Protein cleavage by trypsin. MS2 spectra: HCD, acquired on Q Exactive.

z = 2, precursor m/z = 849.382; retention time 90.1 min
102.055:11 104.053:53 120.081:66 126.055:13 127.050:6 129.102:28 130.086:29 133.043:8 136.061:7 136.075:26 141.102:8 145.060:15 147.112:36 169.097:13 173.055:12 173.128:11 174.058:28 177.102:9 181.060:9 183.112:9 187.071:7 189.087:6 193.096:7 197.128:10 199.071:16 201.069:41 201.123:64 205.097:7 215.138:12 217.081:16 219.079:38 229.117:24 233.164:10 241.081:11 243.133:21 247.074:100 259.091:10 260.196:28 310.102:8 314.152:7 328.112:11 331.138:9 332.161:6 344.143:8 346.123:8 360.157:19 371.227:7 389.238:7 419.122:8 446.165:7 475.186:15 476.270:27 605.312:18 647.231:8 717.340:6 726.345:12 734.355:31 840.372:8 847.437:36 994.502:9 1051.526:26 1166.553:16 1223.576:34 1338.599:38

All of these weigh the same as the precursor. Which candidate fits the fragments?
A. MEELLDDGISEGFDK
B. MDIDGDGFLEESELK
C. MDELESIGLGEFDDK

B
b and y ions matched: 1 for A, 17 for B and 3 for C.

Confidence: firm
Fragment assignments: 147.112 y1; 260.196 y2; 389.238 y3; 476.270 y4; 605.312 y5; 734.355 y6; 847.437 y7; 994.502 y8; 1051.526 y9; 1166.553 y10; 1223.576 y11; 1338.599 y12; 726.345 y13^2+; 247.074 b2; 360.157 b3; 475.186 b4; 647.231 b6; 129.102 y1-18; 130.086 y1-17; 371.227 y3-18; 219.079 a2; 332.161 a3; 840.372 p-18^2+; 145.060 int. DG-28; 173.055 int. DG; 177.102 int. GF-28; 189.087 int. ES-28; 199.071 int. ES-18; 201.123 int. DI-28; 205.097 int. GF; 215.138 int. LE-28; 217.081 int. ES; 229.117 int. DI; 241.081 int. EE-18; 243.133 int. LE; 259.091 int. EE; 328.112 int. EES-18; 344.143 int. DID; 346.123 int. EES; 102.055 immonium E; 104.053 immonium M; 120.081 immonium F